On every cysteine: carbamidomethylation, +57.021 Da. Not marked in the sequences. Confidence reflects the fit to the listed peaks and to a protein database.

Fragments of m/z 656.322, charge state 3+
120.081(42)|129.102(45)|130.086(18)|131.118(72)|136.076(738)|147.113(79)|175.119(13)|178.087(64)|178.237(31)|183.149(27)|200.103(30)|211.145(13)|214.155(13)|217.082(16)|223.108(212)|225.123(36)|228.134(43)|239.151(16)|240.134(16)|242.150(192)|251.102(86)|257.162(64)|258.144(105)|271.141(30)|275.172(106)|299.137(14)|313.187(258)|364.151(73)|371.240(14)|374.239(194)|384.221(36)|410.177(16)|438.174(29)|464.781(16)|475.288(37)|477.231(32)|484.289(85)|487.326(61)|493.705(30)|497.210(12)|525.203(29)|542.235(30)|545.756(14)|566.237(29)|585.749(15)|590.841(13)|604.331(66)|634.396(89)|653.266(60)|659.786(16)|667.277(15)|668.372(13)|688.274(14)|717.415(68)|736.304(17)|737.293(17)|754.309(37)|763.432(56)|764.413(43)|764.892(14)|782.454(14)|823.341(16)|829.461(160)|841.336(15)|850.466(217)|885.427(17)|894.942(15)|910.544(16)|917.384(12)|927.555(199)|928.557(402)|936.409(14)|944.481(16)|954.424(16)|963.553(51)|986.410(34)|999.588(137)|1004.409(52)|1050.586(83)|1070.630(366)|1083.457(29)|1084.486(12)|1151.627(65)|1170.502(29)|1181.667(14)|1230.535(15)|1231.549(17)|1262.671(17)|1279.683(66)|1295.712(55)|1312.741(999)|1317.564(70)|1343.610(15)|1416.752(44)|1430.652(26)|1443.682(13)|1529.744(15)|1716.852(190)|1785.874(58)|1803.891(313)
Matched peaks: 120.08 [F immonium] | 129.10 [y(1)-H2O+] | 130.09 [y(1)-NH3+] | 136.08 [Y immonium] | 147.11 [y(1)+] | 217.08 [int SE] | 223.11 [a(2)+] | 228.13 [int VQ] | 251.10 [b(2)+] | 257.16 [y(2)-H2O+] | 258.14 [y(2)-NH3+] | 275.17 [y(2)+] | 364.15 [int SEF] | 374.24 [y(3)+] | 438.17 [int GDQH] | 487.33 [y(4)+] | 493.71 [b(9)-H2O++] | 634.40 [y(5)+] | 667.28 [b(12)++] | 688.27 [b(6)+] | 763.43 [y(6)+] | 850.47 [y(7)+] | 917.38 [b(8)+] | 963.55 [y(8)+] | 986.41 [b(9)-H2O+] | 1004.41 [b(9)+] | 1050.59 [y(9)+] | 1151.63 [y(10)+] | 1262.67 [y(11)-NH3+] | 1279.68 [y(11)+] | 1416.75 [y(12)+] | 1716.85 [y(15)+] | 1785.87 [y(16)-H2O+] | 1803.89 [y(16)+]
Peptide candidates:
- YSGDQHQTSLSEFIVQK (99%)
Mods: none | Share of listed intensity explained: 44% | Bonds covered: 14 of 16 | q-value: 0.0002 | Protein match: DnaJ homolog subfamily C member 13 isoform X1 (LOC113505489, A0A7E5WT66) | Residues: 228-244 | Protein's organism: Trichoplusia ni | Observed mass: 1965.944 Da

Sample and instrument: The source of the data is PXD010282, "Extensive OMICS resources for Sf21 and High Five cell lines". Species listed for the study: Spodoptera frugiperda and Trichoplusia ni. Conditions of this sample: strain: High Five; material: cells; extract: tryptic peptides, high pH reversed-phase prefractionated; method: MaxQuant Andromeda peak list, HCD FTMS. Protease for the digest: trypsin. Processing: isotope clusters collapsed and converted to charge 1; other peaks left as measured.